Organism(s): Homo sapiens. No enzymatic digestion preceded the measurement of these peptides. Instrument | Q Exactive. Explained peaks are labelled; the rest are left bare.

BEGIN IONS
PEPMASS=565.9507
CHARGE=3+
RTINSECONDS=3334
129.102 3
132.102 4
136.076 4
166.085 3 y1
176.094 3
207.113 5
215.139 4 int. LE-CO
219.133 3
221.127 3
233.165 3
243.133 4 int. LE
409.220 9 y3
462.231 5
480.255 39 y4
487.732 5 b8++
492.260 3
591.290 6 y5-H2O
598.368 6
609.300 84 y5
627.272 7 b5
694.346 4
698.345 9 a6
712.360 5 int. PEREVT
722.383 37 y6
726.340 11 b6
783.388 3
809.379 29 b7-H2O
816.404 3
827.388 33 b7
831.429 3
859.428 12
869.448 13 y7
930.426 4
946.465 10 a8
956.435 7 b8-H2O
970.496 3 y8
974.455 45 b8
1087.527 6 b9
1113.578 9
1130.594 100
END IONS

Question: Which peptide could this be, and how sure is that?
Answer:
1. DPEREVTFLEASRF (confidence 99%)